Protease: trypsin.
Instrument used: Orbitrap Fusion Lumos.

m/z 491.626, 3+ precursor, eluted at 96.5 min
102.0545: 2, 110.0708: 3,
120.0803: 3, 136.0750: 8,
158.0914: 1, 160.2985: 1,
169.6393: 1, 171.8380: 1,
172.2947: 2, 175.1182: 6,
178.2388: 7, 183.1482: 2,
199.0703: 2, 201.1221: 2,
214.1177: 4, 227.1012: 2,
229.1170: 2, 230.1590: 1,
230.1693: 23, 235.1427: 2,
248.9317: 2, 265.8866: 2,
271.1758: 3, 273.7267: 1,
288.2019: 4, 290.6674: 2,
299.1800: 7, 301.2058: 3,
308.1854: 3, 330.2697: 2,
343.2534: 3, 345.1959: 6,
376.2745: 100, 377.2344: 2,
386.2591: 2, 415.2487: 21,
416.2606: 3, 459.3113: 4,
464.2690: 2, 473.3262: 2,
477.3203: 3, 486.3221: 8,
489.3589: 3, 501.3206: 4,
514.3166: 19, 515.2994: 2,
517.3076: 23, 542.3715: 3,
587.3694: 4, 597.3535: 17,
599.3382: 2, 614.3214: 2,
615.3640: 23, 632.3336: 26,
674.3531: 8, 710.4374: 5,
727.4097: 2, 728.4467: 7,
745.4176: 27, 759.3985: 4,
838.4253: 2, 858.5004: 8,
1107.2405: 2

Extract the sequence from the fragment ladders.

A precursor at m/z 491.626 with charge 3+ means a neutral mass of 1471.856 Da.

Start at 19.018 (water plus a proton) and follow the y series from the C-terminus:
y1 175.1182: +156.1004 = R
y2 288.2019: +113.0837 = L/I
y3 416.2606: +128.0587 = Q
y4 517.3076: +101.0470 = T
y5 632.3336: +115.0260 = D
y6 745.4176: +113.0840 = L/I
y7 858.5004: +113.0828 = L/I
Going from the last y ion to the whole peptide (MH+): 614.36 = residues left unassigned

From the N-terminus, the b series, with one proton (1.007) as its origin:
b1 301.2058: +300.1985 = A with the terminal +229.16
b2 415.2487: +114.0429 = N
b3 514.3166: +99.0679 = V
b4 615.3640: +101.0474 = T
b5 728.4467: +113.0827 = L/I

(tmt)-ANVTILDTQIR, calculated mass 1471.856 Da, is the peptide that was matched. The masses do not tell L from I, so that choice is not read from the ladders.

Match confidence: 99%
Fragment assignments: 175.12 = y_1; 288.20 = y_2; 416.26 = y_3; 517.31 = y_4; 632.33 = y_5; 745.42 = y_6; 858.50 = y_7; 301.21 = b_1; 415.25 = b_2; 514.32 = b_3; 615.36 = b_4; 728.45 = b_5; 158.09 = y_1-NH3; 271.18 = y_2-NH3; 614.32 = y_5-H2O; 727.41 = y_6-H2O; 597.35 = b_4-H2O; 710.44 = b_5-H2O; 486.32 = a_3; 587.37 = a_4; 201.12 = int(VT); 214.12 = int(NV); 229.12 = int(LD); 230.17 = cleaved tag